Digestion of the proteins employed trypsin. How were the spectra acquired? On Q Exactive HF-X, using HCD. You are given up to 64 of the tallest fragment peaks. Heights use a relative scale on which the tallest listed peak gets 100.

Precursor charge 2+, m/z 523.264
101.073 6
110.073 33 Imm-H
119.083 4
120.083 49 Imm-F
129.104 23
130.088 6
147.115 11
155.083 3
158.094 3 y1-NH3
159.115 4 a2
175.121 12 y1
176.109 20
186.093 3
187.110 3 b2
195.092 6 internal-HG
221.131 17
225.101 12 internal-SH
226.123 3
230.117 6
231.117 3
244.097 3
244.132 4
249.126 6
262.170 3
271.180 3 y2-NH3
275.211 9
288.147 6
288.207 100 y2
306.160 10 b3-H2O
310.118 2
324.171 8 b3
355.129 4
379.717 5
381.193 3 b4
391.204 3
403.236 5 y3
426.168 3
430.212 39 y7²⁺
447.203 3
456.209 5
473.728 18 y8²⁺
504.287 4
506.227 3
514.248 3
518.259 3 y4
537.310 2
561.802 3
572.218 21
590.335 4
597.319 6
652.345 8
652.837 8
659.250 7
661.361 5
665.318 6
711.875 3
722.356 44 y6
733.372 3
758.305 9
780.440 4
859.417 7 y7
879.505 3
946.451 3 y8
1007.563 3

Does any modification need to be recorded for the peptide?
No.

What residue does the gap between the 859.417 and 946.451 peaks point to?
Peak-to-peak difference 87.034; matches serine (S), residue mass 87.032.

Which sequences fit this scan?
  VSHGFDDIR (confidence 99%)

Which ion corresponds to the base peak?
Ion y2 is the peak at m/z 288.207: the last 2 residues (IR), charge 1+.